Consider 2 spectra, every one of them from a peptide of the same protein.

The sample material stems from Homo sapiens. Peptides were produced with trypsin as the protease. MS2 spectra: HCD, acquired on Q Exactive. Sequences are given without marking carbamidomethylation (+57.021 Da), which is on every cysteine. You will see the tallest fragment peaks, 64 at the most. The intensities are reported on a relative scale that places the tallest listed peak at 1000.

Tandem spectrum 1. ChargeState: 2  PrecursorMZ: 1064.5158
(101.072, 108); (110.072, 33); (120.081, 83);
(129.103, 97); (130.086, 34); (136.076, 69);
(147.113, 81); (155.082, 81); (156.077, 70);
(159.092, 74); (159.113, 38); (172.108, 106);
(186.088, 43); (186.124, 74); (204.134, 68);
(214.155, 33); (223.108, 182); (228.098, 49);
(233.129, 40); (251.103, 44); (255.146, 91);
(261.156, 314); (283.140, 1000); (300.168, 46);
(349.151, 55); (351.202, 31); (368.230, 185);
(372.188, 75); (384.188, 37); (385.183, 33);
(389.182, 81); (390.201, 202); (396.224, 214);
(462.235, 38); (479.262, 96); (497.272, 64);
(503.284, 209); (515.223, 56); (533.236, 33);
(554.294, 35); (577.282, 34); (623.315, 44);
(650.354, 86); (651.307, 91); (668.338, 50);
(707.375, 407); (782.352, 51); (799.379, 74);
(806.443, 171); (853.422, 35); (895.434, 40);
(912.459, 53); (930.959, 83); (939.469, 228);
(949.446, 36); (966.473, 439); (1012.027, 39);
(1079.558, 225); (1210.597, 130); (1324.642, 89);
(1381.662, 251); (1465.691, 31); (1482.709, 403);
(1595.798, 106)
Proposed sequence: SYPGQITGNMICVGFLEGGK [0.99]
Assigned peaks: 147.113 (y1 +K), 204.134 (y2 +G), 261.156 (y3 +G), 390.201 (y4 +E), 503.284 (y5 +L), 650.354 (y6 +F), 707.375 (y7 +G), 806.443 (y8 +V), 966.473 (y9 +C), 1079.558 (y10 +I), 1210.597 (y11 +M), 1324.642 (y12 +N), 1381.662 (y13 +G), 1482.709 (y14 +T), 1595.798 (y15 +I), 939.469 (y18(2+) +PGQ), 251.103 (b2 +SY), 533.236 (b5 +PGQ), 129.103 (y1-H2O), 130.086 (y1-NH3), 186.124 (y2-H2O), 372.188 (y4-H2O), 949.446 (y9-NH3), 1465.691 (y14-NH3), 853.422 (y16-H2O(2+)), 930.959 (y18-NH3(2+)), 515.223 (b5-H2O), 223.108 (a2), 155.082 (internal PG), 186.088 (internal GQ), 283.140 (internal PGQ), 396.224 (internal PGQI), 497.272 (internal PGQIT), 554.294 (internal PGQITG), 101.072 (immonium Q), 120.081 (immonium F), 136.076 (immonium Y)

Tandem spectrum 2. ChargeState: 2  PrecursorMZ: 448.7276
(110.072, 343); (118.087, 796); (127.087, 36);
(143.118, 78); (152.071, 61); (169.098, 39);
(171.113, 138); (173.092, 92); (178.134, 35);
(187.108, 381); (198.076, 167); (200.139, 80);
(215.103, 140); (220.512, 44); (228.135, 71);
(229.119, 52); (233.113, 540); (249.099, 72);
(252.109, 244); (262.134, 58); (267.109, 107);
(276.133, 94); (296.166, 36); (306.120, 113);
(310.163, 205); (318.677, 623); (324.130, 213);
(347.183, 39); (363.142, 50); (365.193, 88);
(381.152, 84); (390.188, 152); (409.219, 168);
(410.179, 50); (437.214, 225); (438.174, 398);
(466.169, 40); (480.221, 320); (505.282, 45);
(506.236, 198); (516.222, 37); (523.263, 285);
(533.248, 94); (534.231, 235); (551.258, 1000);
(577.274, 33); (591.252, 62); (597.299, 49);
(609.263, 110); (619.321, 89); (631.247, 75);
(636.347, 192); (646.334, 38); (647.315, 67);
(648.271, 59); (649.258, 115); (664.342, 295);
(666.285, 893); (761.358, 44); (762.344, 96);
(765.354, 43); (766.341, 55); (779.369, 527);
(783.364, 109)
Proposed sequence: LGEHNIDV [0.99]
Assigned peaks: 118.087 (y1 +V), 233.113 (y2 +D), 597.299 (y5 +HNI), 783.364 (y7 +GE), 171.113 (b2 +LG), 437.214 (b4 +EH), 551.258 (b5 +N), 276.133 (b5(2+)), 664.342 (b6 +I), 779.369 (b7 +D), 390.188 (b7(2+)), 215.103 (y2-H2O), 765.354 (y7-H2O), 766.341 (y7-NH3), 533.248 (b5-H2O), 534.231 (b5-NH3), 646.334 (b6-H2O), 647.315 (b6-NH3), 761.358 (b7-H2O), 762.344 (b7-NH3), 143.118 (a2), 409.219 (a4), 523.263 (a5), 636.347 (a6), 200.139 (internal NI-CO), 228.135 (internal NI), 229.119 (internal ID), 249.099 (internal EH-H2O), 252.109 (internal HN), 267.109 (internal EH), 306.120 (internal GEH-H2O), 324.130 (internal GEH), 363.142 (internal EHN-H2O), 365.193 (internal HNI), 381.152 (internal EHN), 438.174 (internal GEHN), 480.221 (internal HNID), 110.072 (immonium H)

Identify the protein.
Trypsin (P00761, Sus scrofa).

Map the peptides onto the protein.
LGEHNIDV (58-65), SYPGQITGNMICVGFLEGGK (159-178).

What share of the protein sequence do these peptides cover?
28 of 231 residues, which is 12%.